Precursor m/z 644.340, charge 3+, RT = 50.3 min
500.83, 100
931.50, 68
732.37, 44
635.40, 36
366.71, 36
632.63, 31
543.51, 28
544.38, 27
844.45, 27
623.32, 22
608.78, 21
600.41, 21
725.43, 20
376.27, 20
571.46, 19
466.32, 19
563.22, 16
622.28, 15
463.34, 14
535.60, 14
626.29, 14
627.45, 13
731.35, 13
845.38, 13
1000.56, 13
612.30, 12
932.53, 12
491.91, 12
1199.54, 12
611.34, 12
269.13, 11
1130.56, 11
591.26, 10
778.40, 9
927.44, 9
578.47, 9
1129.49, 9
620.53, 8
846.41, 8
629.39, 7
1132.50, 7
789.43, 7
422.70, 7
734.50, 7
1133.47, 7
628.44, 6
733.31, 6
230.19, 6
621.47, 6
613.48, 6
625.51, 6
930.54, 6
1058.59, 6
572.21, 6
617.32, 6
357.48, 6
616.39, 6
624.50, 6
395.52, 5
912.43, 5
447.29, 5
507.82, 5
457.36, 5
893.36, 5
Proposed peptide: (tmt)-IC(cam)NGGLSPGNPGDSK(tmt) (confidence 0.99)
Calculated monoisotopic mass: 1929.9984 Da
Cleavages seen: 10 of 14
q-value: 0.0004
Source protein: Inactive tyrosine-protein kinase PEAK1 (PEAK1, Q9H792)
Residues the ladder does not order: I1-G4, P8-G9
Explained peaks:
500.83, 100 y8++
931.50, 68 b7
732.37, 44 y5
635.40, 36 y4
366.71, 36 y5++
632.63, 31 unassigned
543.51, 28 b9++
544.38, 27 unassigned
844.45, 27 b6
623.32, 22 unassigned
608.78, 21 unassigned
600.41, 21 b10++
725.43, 20 unassigned
376.27, 20 y1
571.46, 19 unassigned
466.32, 19 b7++
563.22, 16 unassigned
622.28, 15 unassigned
463.34, 14 y2
535.60, 14 unassigned
626.29, 14 unassigned
627.45, 13 unassigned
731.35, 13 b5
845.38, 13 b6 isotope
1000.56, 13 y8
612.30, 12 unassigned
932.53, 12 b7 isotope
491.91, 12 y8-H2O++
1199.54, 12 b10
611.34, 12 unassigned
269.13, 11 unassigned
1130.56, 11 unassigned
591.26, 10 b10-H2O++
778.40, 9 b14++
927.44, 9 unassigned
578.47, 9 y3
1129.49, 9 unassigned
620.53, 8 unassigned
846.41, 8 unassigned
629.39, 7 y11++
1132.50, 7 unassigned
789.43, 7 unassigned
422.70, 7 unassigned
734.50, 7 unassigned
1133.47, 7 unassigned
628.44, 6 unassigned
733.31, 6 y5 isotope
230.19, 6 unassigned
621.47, 6 unassigned
613.48, 6 unassigned
625.51, 6 unassigned
930.54, 6 unassigned
1058.59, 6 unassigned
572.21, 6 unassigned
617.32, 6 unassigned
357.48, 6 unassigned
616.39, 6 unassigned
624.50, 6 unassigned
395.52, 5 unassigned
912.43, 5 unassigned
447.29, 5 unassigned
507.82, 5 unassigned
457.36, 5 b7-H2O++
893.36, 5 unassigned

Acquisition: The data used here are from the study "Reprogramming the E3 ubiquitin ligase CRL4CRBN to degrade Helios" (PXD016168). The analysed material came from Homo sapiens. Sample conditions: run type: fraction series; strain: Jurkat; material: cells; health: T-cell acute lymphoblastic leukemia cell line; time: 4 hours; tmt channels: vehicle (DMSO) x3, ALV1 1 µM, ALV2 1 µM; fraction: 1. Digest: trypsin. Recorded with CID fragmentation (instrument: Orbitrap Fusion Lumos). Fragments were measured at unit resolution, so match them within 0.5 m/z.